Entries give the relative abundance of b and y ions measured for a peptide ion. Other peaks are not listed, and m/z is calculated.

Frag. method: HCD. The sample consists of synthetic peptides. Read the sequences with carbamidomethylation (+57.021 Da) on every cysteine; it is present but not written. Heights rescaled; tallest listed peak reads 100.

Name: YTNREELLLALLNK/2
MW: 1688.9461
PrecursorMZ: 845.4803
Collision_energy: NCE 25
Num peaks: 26
147.113 16 y1
261.156 78 y2
374.240 45 y3
487.324 30 y4
510.261 10 b8^2
535.262 3 b4
558.361 29 y5
566.803 33 b9^2
602.322 100 b10^2
658.864 40 b11^2
664.305 3 b5
671.445 20 y6
713.425 2 y12^2
715.406 8 b12^2
772.428 5 b13^2
784.529 6 y7
793.348 9 b6
897.613 5 y8
906.432 11 b7
1019.516 30 b8
1132.600 40 b9
1155.698 2 y10
1203.637 55 b10
1316.721 59 b11
1429.805 54 b12
1543.848 16 b13

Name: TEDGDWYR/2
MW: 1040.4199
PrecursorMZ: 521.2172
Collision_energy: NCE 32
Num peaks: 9
175.119 14 y1
231.098 32 b2
338.182 10 y2
346.124 4 b3
524.262 36 y3
639.289 6 y4
696.310 41 y5
811.337 100 y6
940.380 13 y7

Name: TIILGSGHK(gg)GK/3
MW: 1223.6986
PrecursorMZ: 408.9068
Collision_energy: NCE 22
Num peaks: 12
215.139 17 b2
328.223 3 b3
364.196 2 y6^2
392.707 19 y7^2
446.272 2 y3
449.249 31 y8^2
505.791 100 y9^2
562.333 4 y10^2
640.353 2 y5
727.385 2 y6
784.406 18 y7
897.490 2 y8

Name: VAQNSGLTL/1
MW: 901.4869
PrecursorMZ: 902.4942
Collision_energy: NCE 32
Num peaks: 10
171.113 46 b2
233.150 59 y2
299.171 100 b3
413.214 38 b4
490.287 10 y5
500.246 67 b5
557.268 48 b6
670.352 30 b7
732.389 9 y7
771.400 19 b8

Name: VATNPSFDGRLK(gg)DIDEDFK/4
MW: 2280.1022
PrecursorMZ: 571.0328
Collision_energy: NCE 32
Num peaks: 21
147.113 28 y1
171.113 38 b2
272.160 6 b3
294.181 79 y2
386.203 21 b4
409.208 11 y3
441.198 4 y7^2
483.256 6 b5
538.251 26 y4
571.281 17 y13^3
632.643 44 y15^3
653.278 23 y5
696.859 5 y10^2
725.370 48 y11^2
766.362 20 y6
782.884 63 y12^2
856.418 100 y13^2
881.389 11 y7
899.934 60 y14^2
948.460 80 y15^2
1005.482 11 y16^2

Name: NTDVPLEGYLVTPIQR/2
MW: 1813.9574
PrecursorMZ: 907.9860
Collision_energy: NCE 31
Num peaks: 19
175.119 5 y1
216.098 82 b2
303.178 3 y2
331.125 55 b3
430.193 11 b4
513.314 27 y4
527.246 1 b5
614.362 27 y5
693.393 9 y12^2
713.430 19 y6
742.927 1 y13^2
826.515 19 y7
989.578 8 y8
1046.599 33 y9
1175.642 19 y10
1288.726 7 y11
1385.779 100 y12
1484.847 2 y13
1599.874 2 y14

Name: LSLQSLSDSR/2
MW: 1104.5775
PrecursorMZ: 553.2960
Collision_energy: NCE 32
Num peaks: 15
175.119 3 y1
201.123 31 b2
262.151 52 y2
314.207 3 b3
377.178 6 y3
396.696 5 y7^2
442.266 3 b4
453.238 4 y8^2
464.210 26 y4
529.298 2 b5
577.294 22 y5
664.326 100 y6
792.385 48 y7
905.469 20 y8
992.501 21 y9

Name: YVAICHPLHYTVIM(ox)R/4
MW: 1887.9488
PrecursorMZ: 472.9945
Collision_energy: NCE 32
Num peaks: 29
175.119 26 y1
218.123 5 y3^2
263.139 53 b2
267.657 2 y4^2
322.154 12 y2
334.176 10 b3
350.192 7 y8^3
399.713 6 y6^2
428.229 5 y10^3
435.238 46 y3
468.242 51 y7^2
481.573 25 y11^3
519.267 29 y12^3
524.784 12 y8^2
534.307 50 y4
542.946 56 y13^3
546.276 9 b9^2
573.310 81 y9^2
575.969 7 y14^3
635.354 79 y5
641.840 45 y10^2
721.855 100 y11^2
778.397 32 y12^2
798.418 51 y6
813.916 19 y13^2
935.477 19 y7
954.487 4 b8
1048.561 8 y8
1145.614 34 y9

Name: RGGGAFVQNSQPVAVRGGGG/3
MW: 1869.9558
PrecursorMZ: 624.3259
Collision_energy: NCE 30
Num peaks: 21
323.177 10 b7^2
385.219 23 y9^2
387.206 4 b8^2
399.210 4 b5
403.205 5 y5
444.228 6 b9^2
487.744 14 b10^2
502.273 6 y6
546.278 28 b6
573.310 20 y7
600.299 1 b12^2
645.347 32 b7
672.379 8 y8
769.432 100 y9
773.405 26 b8
887.448 6 b9
897.490 6 y10
974.480 4 b10
984.522 3 y11
1098.565 3 y12
1102.539 9 b11

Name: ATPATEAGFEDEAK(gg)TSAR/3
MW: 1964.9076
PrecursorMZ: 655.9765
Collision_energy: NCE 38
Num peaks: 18
173.092 31 b2
175.119 29 y1
246.156 12 y2
270.145 24 b3
333.188 34 y3
338.690 7 y5^2
374.209 5 y6^2
434.236 100 y4
442.230 4 b5
676.374 53 y5
747.411 71 y6
876.453 50 y7
991.480 63 y8
1120.523 39 y9
1267.591 15 y10
1324.613 38 y11
1395.650 23 y12
1524.693 5 y13

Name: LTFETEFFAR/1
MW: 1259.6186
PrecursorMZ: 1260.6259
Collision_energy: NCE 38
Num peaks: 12
175.119 100 y1
215.139 31 b2
246.156 23 y2
362.207 8 b3
393.224 18 y3
491.250 17 b4
540.293 55 y4
592.298 7 b5
669.336 11 y5
721.340 9 b6
770.383 30 y6
1046.494 6 y8

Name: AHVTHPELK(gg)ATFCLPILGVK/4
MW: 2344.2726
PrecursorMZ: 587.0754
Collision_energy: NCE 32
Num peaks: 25
147.113 8 y1
209.103 20 b2
303.203 10 y3
308.172 8 b3
313.715 19 y6^2
386.690 3 b7^2
409.219 5 b4
416.287 19 y4
433.898 2 b11^3
443.233 4 b8^2
482.921 6 b12^3
529.371 5 y5
536.265 3 b13^3
546.278 12 b5
564.301 5 b9^2
574.331 5 y10^2
599.820 6 b10^2
626.424 100 y6
650.344 8 b11^2
723.878 7 b12^2
739.508 17 y7
803.893 6 b13^2
885.458 8 b8
899.538 18 y8
1046.607 4 y9

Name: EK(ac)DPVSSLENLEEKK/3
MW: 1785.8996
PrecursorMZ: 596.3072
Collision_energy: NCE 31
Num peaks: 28
147.113 5 y1
275.208 13 y2
300.155 8 b2
306.155 3 b5^2
380.714 3 y6^2
404.250 7 y3
415.182 8 b3
445.235 3 y7^2
501.777 5 y8^2
512.235 1 b4
514.251 1 b9^2
533.293 10 y4
545.293 7 y9^2
588.809 31 y10^2
611.304 6 b5
638.343 13 y11^2
646.377 7 y5
686.870 100 y12^2
698.336 1 b6
744.383 55 y13^2
760.420 21 y6
785.368 7 b7
889.463 30 y7
898.452 1 b8
1002.547 12 y8
1089.579 17 y9
1176.611 49 y10
1275.679 6 y11

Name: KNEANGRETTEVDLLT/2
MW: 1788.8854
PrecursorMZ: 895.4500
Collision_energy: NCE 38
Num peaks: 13
120.066 13 y1
233.150 22 y2
243.145 18 b2
372.188 12 b3
500.744 8 b9^2
551.268 13 b10^2
615.789 47 b11^2
665.323 14 b12^2
722.837 100 b13^2
770.390 13 b7
831.402 10 y15^2
1230.571 21 b11
1444.666 27 b13